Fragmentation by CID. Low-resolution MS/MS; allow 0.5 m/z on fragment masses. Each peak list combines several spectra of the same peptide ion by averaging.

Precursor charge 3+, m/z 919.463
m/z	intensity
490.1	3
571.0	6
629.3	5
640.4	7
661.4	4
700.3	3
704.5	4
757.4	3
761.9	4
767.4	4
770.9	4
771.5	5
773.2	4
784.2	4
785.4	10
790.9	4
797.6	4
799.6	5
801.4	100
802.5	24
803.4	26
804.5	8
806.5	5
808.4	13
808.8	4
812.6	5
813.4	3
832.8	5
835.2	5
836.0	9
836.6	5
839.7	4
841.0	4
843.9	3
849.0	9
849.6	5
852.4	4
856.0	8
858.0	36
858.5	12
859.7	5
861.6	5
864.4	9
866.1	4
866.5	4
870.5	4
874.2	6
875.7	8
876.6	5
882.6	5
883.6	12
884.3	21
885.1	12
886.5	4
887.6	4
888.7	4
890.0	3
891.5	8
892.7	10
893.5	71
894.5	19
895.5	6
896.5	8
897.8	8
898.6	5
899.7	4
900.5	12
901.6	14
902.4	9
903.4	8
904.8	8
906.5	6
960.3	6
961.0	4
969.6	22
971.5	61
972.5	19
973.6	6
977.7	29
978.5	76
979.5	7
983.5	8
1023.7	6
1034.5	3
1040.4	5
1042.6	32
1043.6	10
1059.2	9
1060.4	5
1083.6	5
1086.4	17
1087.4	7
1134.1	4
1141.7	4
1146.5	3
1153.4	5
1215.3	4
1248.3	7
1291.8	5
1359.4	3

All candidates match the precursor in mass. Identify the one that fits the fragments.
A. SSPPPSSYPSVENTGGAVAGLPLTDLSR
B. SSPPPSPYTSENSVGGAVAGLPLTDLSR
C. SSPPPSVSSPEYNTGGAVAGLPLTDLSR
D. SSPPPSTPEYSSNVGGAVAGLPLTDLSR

A

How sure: almost certain
Peaks accounted for: y16++ 771.5, b8-H2O 785.4, y7 801.4, y7 iso1 802.5, b8 803.4, b8 iso1 804.5, b17++ 808.4, y17++ 836.0, b18-H2O++ 849.0, b18++ 858.0, b19-H2O++ 884.3, b19++ 893.5, y8-H2O 896.5, b9 900.5, b21-H2O++ 969.6, y9 971.5, y9 iso1 972.5, y20++ 977.7, b21++ 978.5, y10 1042.6, y10 iso1 1043.6, y21++ 1059.2, b11 1086.4, b11 iso1 1087.4, y11 1141.7